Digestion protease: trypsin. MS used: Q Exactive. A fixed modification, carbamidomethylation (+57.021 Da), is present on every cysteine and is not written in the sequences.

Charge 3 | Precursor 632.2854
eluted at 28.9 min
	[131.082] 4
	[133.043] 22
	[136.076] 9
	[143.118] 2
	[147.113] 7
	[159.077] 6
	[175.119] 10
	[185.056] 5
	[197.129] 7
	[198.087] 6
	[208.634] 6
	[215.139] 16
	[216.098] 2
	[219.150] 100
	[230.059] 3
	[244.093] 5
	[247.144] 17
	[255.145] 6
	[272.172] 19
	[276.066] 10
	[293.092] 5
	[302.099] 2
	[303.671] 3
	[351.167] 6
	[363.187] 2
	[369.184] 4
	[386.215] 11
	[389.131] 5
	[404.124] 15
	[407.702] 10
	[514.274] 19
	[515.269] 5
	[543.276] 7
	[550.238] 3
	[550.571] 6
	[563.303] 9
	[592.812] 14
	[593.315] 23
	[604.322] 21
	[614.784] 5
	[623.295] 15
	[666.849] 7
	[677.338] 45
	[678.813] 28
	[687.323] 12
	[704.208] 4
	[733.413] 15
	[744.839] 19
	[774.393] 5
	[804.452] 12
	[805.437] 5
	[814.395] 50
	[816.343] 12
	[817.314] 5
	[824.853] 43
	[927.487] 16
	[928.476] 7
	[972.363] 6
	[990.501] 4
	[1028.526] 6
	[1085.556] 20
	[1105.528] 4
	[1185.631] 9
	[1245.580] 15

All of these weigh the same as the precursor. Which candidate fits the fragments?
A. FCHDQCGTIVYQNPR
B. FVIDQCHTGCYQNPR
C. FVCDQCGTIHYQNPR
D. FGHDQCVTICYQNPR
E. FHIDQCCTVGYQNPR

Option: C; peptide: FVCDQCGTIHYQNPR. The b and y ions that match come to 5 for A, 7 for B, 17 for C, 5 for D and 5 for E.

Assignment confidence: 99%
Peak labels: y1 at 175.119; y2 at 272.172; y3 at 386.215; y4 at 514.274; y5 at 677.338; y6 at 814.395; y6(2+) at 407.702; y7 at 927.487; y8 at 1028.526; y9 at 1085.556; y9(2+) at 543.276; y10 at 1245.580; y10(2+) at 623.295; y11(2+) at 687.323; y12(2+) at 744.839; y13(2+) at 824.853; y13(3+) at 550.238; b2 at 247.144; y2-NH3 at 255.145; y10-NH3(2+) at 614.784; y11-NH3(2+) at 678.813; y13-NH3(2+) at 816.343; a2 at 219.150; int. GT-CO at 131.082; int. GT at 159.077; int. TI-H2O at 197.129; int. TI at 215.139; int. DQ-CO at 216.098; int. DQ at 244.093; int. CD at 276.066; int. CDQ at 404.124; C(cam) immonium at 133.043; Y immonium at 136.076